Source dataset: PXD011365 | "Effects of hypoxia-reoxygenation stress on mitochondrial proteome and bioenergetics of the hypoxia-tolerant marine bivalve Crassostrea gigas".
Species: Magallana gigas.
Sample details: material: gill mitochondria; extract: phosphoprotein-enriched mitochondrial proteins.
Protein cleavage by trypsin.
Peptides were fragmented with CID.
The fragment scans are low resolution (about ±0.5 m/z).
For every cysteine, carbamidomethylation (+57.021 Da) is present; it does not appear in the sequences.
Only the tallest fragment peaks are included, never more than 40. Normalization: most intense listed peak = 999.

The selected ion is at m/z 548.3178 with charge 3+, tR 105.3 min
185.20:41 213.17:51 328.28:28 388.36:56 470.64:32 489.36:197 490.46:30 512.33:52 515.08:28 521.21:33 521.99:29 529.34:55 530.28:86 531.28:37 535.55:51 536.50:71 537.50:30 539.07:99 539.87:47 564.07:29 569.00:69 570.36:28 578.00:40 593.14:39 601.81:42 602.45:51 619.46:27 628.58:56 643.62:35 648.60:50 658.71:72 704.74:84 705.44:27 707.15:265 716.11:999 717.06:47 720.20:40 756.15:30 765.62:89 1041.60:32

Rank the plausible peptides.
IVDLEKLETITVNR
Probability correct: 0.99

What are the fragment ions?
  388.36 y3
  489.36 y4
  602.45 y5
  601.81 y10 2+
  658.71 y11 2+
  716.11 y12 2+
  765.62 y13 2+
  213.17 b2
  328.28 b3
  570.36 b5
  1041.60 b9
  578.00 b10 2+
  628.58 b11 2+
  707.15 y12-H2O 2+
  185.20 a2
  490.46 y4 isotope

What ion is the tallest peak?
The signal at m/z 716.11 is annotated y12 2+: the last 12 residues (DLEKLETITVNR), charge 2+.

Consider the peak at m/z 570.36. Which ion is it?
The peak at m/z 570.36 is the ion b5, which here means the first 5 residues (IVDLE), charge 1+.